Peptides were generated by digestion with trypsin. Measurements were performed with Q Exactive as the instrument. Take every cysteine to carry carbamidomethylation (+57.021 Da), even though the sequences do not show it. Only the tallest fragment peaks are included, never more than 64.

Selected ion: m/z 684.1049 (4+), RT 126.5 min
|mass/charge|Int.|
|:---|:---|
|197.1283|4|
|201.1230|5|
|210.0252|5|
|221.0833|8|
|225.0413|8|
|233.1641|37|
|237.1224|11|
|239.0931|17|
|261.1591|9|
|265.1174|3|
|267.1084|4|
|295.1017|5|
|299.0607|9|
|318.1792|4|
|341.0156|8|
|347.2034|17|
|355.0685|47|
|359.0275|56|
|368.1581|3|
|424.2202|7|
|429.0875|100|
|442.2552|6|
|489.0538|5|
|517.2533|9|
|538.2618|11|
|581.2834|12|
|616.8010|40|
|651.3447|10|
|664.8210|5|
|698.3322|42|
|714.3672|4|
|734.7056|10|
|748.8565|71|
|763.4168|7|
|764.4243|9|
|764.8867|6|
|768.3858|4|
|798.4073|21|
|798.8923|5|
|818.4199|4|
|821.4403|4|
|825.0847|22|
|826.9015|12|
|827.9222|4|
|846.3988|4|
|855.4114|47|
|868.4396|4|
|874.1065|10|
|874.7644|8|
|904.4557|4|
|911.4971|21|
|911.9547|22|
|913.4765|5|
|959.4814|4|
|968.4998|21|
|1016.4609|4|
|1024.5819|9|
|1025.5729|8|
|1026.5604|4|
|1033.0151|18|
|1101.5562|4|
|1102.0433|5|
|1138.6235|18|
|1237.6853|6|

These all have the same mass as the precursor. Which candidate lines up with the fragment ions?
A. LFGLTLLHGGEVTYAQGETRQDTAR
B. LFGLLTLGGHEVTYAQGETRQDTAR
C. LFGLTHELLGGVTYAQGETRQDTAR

It's C: LFGLTHELLGGVTYAQGETRQDTAR.

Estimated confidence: 0.99
Labelled peaks: internal VT at 201.1230; a2 at 233.1641; internal TY-CO at 237.1224; b2 at 261.1591; internal TY at 265.1174; internal HE at 267.1084; b3 at 318.1792; y3 at 347.2034; internal THE at 368.1581; y7^2 at 424.2202; y9^2 at 517.2533; y10^2 at 581.2834; y11^2 at 616.8010; y12^2 at 698.3322; y20^3 at 734.7056; y13^2 at 748.8565; y21^3 at 768.3858; b7 at 798.4073; y23^3 at 825.0847; y15^2 at 826.9015; y16-H2O^2 at 846.3988; y16^2 at 855.4114; y24^3 at 874.1065; b8 at 911.4971; y17^2 at 911.9547; y18^2 at 968.4998; b9 at 1024.5819; y19^2 at 1033.0151; y20^2 at 1101.5562; b11 at 1138.6235; b12 at 1237.6853